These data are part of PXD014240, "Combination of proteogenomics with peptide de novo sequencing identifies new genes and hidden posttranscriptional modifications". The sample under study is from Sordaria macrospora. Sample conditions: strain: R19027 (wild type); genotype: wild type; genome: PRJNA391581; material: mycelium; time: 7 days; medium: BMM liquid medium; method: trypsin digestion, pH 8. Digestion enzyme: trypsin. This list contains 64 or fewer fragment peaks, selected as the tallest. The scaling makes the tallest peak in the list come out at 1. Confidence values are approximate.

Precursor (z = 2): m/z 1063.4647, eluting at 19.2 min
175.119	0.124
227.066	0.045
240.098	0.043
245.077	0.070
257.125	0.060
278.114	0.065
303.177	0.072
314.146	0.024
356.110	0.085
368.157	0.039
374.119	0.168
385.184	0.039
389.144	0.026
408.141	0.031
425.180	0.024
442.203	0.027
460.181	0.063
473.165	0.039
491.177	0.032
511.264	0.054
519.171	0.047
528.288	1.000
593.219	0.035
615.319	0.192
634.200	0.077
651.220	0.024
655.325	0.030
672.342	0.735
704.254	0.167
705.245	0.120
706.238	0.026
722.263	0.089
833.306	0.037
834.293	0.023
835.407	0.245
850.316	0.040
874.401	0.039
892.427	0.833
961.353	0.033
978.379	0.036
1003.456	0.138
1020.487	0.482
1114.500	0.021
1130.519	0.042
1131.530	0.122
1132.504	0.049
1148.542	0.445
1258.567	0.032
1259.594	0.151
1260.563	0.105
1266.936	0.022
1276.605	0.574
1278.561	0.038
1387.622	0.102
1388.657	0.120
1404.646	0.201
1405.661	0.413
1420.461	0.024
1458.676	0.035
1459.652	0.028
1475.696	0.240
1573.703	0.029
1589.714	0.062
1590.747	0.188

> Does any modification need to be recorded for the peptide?
No reportable modification.

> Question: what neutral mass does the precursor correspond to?
The value is 2124.915 Da, the product of (m/z − 1.00728) and 2.

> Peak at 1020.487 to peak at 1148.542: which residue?
Gap of 128.055 observed, consistent with residue mass 128.059 for glutamine (Q).

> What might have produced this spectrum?
- EDEYNAQQQQGYGSPQQR (confidence 0.99)

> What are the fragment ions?
y1 = 175.12 | b2-H2O = 227.07 | b2 = 245.08 | int. QQ = 257.13 | int. YN = 278.11 | y2 = 303.18 | int. NAQ = 314.15 | b3-H2O = 356.11 | b3 = 374.12 | int. QQQ = 385.18 | int. DEY = 408.14 | int. NAQQ = 442.20 | y4-NH3 = 511.26 | b4-H2O = 519.17 | y4 = 528.29 | y5 = 615.32 | b5-NH3 = 634.20 | b5 = 651.22 | y6 = 672.34 | b6-H2O = 704.25 | b6 = 722.26 | y7 = 835.41 | b7 = 850.32 | y8 = 892.43 | b8-NH3 = 961.35 | b8 = 978.38 | y9-NH3 = 1003.46 | y9 = 1020.49 | y10 = 1148.54 | y11 = 1276.61 | y12-NH3 = 1387.62 | y13-NH3 = 1458.68 | y13 = 1475.70

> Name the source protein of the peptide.
Protein kinase C-like (SMACR_04666, A0A8S8ZTD4), residues 712 to 729.

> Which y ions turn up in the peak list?
y1, y2, y4, y5, y6, y7, y8, y9, y10, y11 and y13.

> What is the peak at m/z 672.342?
The peak at m/z 672.342 belongs to y6, i.e. the last 6 residues (GSPQQR), charge 1+.

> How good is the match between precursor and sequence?
m/z (calc) = 1063.4621; error = +2.4 ppm.